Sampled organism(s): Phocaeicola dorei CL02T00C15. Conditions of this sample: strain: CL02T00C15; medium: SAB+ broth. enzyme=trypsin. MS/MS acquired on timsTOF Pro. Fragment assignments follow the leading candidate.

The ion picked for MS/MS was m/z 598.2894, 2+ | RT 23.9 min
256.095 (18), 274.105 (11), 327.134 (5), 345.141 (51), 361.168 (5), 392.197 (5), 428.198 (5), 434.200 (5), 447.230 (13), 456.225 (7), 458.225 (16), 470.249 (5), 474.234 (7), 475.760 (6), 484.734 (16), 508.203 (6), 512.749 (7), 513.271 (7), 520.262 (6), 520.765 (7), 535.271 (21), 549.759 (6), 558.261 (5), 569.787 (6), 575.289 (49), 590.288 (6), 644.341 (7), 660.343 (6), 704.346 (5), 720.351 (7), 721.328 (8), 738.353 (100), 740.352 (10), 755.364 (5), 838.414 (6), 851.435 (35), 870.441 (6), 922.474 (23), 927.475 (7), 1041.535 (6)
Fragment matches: 447.230 [y4+]; 575.289 [y5+ +Q]; 738.353 [y6+ +Y]; 851.435 [y7+ +I]; 922.474 [y8+ +A]; 274.105 [b3+ +DSA]; 345.141 [b4+ +A]; 458.225 [b5+ +I]; 558.261 [y5-NH3+]; 720.351 [y6-H2O+]; 721.328 [y6-NH3+]; 361.168 [y6-NH3++]; 256.095 [b3-H2O+]; 327.134 [b4-H2O+]
Sequences that fit: {"DSAAIYQSQGR": "99%"}
Mods: none; Formula: C49H78N16O19; Explained intensity: 65%; Backbone bonds with an ion: 5 of 10; Protein match: GatB/YqeY domain-containing protein (RVH45_10390, A0AAE4LUK1); Residues: 64-74; Measured neutral mass: 1194.564 Da